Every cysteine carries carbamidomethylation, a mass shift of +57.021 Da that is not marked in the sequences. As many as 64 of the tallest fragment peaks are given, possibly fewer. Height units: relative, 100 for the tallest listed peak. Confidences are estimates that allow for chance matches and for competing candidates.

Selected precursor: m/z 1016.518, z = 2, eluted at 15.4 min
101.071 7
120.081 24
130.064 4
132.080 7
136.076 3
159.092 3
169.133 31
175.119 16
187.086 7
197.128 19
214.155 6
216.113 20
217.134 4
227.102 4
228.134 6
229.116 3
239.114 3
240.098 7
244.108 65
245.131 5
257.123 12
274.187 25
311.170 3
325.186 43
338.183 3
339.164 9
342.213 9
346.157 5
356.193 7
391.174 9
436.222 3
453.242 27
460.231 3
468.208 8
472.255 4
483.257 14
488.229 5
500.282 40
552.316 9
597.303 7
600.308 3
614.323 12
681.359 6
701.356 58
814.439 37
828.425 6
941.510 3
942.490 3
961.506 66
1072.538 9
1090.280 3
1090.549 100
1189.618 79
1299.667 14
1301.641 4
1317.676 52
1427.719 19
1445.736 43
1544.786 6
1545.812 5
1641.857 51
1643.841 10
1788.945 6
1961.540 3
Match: GWFPVQQVEFISNPEVR
Assignment confidence: secure, 99%
Chemical formula: C95H138N24O26
Explained intensity: 88%
Cleavages seen: 14 of 16
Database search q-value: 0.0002
Precursor neutral mass: 2031.021 Da
Order not shown by the fragments: G1-W2, P14-E15
Annotation:
175.12,y1
274.19,y2
500.28,y4
614.32,y5
701.36,y6
814.44,y7
961.51,y8
1090.55,y9
1189.62,y10
1317.68,y11
1445.74,y12
1641.86,y14
244.11,b2
391.17,b3
488.23,b4
942.49,b8
483.26,y4-17
597.30,y5-17
472.26,y8-18(2+)
1072.54,y9-18
1299.67,y11-18
1427.72,y12-18
216.11,a2
460.23,a4
169.13,internal-PV-28
197.13,internal-PV
227.10,internal-PE
228.13,internal-VQ
229.12,internal-VE
257.12,internal-QQ
325.19,internal-PVQ
356.19,internal-VQQ
453.24,internal-PVQQ
552.32,internal-PVQQV
681.36,internal-PVQQVE
101.07,imm(Q)
120.08,imm(F)
159.09,imm(W)

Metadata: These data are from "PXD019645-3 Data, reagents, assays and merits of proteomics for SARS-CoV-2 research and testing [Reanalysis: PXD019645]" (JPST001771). Cell lysates digested, peptides fractionated into many fractions (possibly stable isotope labelled), analysed by LC-MS/MS on an Orbitrap Fusion Lumos; reanalysed with MaxQuant. Recorded for this sample: material: cells. Digestion of the proteins employed trypsin. The mass spectrometer used for acquisition was Orbitrap Fusion Lumos.